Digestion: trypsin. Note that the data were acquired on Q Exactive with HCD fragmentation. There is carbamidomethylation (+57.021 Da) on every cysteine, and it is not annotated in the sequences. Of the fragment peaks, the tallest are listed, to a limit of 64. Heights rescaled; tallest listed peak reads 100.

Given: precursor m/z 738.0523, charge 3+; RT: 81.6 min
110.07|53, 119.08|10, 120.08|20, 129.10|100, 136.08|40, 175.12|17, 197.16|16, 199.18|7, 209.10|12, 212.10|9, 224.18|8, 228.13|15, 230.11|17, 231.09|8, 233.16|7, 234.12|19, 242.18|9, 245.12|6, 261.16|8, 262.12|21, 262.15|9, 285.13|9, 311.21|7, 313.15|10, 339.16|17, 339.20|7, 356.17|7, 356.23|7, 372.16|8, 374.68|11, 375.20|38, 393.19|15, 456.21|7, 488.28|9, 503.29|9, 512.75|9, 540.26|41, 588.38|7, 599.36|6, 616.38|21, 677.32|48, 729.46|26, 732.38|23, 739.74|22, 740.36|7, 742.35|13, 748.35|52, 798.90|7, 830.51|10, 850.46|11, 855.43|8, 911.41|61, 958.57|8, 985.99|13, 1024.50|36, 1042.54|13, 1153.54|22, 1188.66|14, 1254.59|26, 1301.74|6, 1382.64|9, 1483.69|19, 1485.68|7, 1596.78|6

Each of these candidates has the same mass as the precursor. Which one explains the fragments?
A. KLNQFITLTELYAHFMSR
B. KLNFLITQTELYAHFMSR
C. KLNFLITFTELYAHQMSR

Answer: B, KLNFLITQTELYAHFMSR. Totals of matched b and y ions: 21 for A, 30 for B and 17 for C.

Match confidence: 99%
Peak annotations: 911.41: y7; 110.07: immonium H; 748.35: y6; 677.32: y5; 540.26: y4; 136.08: immonium Y; 375.20: internal LNF; 1024.50: y8; 1254.59: y10; 729.46: b6; 732.38: prec-NH3(3+); 1153.54: y9; 616.38: b5; 262.12: y4-NH3(2+); 120.08: immonium F; 1483.69: y12; 230.11: internal TQ; 175.12: y1; 339.16: y5(2+); 393.19: y3; 228.13: internal LN; 1188.66: b10; 985.99: y16(2+); 742.35: y12(2+); 209.10: internal AH; 374.68: y6(2+); 830.51: b7; 503.29: b4; 262.15: y2; 488.28: internal LNFL; 285.13: internal HF; 212.10: internal TQ-H2O; 1382.64: y11; 242.18: b2; 512.75: y8(2+); 224.18: b2-H2O; 855.43: y14(2+); 372.16: internal YAH; 261.16: internal FL; 231.09: internal TE; 958.57: b8; 798.90: y13(2+); 339.20: b3-NH3; 588.38: a5; 456.21: y7(2+); 356.17: internal AHF; 356.23: b3; 233.16: internal FL-CO; 1596.78: y13; 599.36: b5-NH3; 1301.74: b11; 245.12: y2-NH3